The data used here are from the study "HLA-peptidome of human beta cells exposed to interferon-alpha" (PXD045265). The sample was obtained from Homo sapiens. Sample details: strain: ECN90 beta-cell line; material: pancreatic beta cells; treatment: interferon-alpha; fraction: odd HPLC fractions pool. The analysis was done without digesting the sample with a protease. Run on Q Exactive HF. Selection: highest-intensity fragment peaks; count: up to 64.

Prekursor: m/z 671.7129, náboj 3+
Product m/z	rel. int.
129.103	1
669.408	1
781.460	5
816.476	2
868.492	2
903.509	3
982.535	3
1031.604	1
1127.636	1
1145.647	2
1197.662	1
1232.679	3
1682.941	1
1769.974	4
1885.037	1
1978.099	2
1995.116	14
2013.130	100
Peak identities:
781.460,y7
868.492,y8
982.535,y9
1197.662,y11
669.408,b6
816.476,b7
903.509,b8
1031.604,b9
1145.647,b10
1232.679,b11
1682.941,b15
1769.974,b16
129.103,y1-H2O
1127.636,b10-H2O
2013.130,precursor
Peptide call: RLLQSAFSKNSPPKQSPK
Confidence: 0.90
PTMs: none
Elemental formula: C89H149N27O26
Monoisotopic mass: 2012.1167 Da
Backbone bonds with an ion: 8 of 17
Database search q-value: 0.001
Protein: Neuroendocrine convertase 1 (PCSK1, P29120)
Position in protein: 669-686
Species: Homo sapiens
Precursor neutral mass: 2012.117 Da